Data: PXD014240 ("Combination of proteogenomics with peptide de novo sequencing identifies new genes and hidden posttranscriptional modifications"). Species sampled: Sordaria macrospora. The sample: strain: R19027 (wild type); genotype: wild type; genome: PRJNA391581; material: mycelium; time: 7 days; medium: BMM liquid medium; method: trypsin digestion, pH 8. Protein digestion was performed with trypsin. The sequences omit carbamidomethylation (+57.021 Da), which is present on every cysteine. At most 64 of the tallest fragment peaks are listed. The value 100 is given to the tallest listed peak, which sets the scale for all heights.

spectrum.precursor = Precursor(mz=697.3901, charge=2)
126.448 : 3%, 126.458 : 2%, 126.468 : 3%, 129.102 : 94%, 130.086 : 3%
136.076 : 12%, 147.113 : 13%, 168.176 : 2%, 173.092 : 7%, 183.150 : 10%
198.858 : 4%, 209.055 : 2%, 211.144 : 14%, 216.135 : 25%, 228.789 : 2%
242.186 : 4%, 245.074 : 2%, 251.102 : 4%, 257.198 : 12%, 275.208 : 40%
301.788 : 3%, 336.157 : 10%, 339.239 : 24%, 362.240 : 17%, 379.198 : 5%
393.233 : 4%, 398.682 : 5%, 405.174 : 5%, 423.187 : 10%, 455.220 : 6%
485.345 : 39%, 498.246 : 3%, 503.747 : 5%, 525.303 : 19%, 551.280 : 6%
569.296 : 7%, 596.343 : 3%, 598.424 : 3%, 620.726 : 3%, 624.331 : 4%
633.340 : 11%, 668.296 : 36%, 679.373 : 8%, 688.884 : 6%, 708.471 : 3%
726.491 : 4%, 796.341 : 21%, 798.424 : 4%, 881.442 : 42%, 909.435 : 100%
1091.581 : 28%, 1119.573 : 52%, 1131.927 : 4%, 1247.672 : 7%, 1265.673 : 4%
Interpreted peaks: 129.102 is y1-H2O, 130.086 is y1-NH3, 147.113 is y1, 183.150 is LP-CO internal, 211.144 is LP internal, 242.186 is LK internal, 257.198 is y2-H2O, 275.208 is y2, 339.239 is PLK internal, 393.233 is b3, 398.682 is b6 2+, 455.220 is b7 2+, 485.345 is y4, 503.747 is b8 2+, 551.280 is b9-H2O 2+, 598.424 is y5, 624.331 is b10 2+, 668.296 is b5, 688.884 is precursor-NH3 2+, 726.491 is y6, 796.341 is b6, 881.442 is a7, 909.435 is b7, 1091.581 is a9, 1119.573 is b9, 1247.672 is b10
Potential peptides: {"RVHCDQLPLKK": "99%"}
PTMs: only the fixed ones | Molecular formula: C60H104N20O16S | Theoretical neutral mass: 1392.7660 Da | Precursor error: -0.2 ppm | Bond coverage: 7 of 10 | From protein: RNB domain-containing protein (SMACR_07544, A0A8S8ZWR5) | Residues: 1149-1159 | Species: Sordaria macrospora | Observed mass: 1392.766 Da